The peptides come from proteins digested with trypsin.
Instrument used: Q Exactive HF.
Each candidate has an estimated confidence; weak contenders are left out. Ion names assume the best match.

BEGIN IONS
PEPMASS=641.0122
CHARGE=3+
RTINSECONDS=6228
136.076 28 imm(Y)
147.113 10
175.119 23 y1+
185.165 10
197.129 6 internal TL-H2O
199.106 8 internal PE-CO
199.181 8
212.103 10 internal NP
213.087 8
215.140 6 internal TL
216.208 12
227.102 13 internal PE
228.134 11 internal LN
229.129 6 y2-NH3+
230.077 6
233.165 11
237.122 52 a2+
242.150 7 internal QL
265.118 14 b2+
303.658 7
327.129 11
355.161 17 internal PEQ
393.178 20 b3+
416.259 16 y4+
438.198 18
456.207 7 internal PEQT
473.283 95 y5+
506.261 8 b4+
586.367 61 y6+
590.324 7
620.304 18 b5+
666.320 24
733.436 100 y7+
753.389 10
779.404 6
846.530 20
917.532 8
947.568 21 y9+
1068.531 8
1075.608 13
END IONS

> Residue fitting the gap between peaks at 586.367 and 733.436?
Here the gap is 147.069, a match for phenylalanine (F) with its residue mass of 147.068.

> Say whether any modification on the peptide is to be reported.
No reportable modification.

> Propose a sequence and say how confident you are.
TYQLNPEQTLFLGGLAR
Conf.: almost certain

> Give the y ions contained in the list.
y1, y4, y5, y6, y7 and y9.

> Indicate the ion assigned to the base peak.
The ion y7+ gives the peak at m/z 733.436; it corresponds to the last 7 residues (FLGGLAR), charge 1+.

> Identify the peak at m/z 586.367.
m/z 586.367, ion y6+, the last 6 residues (LGGLAR), charge 1+.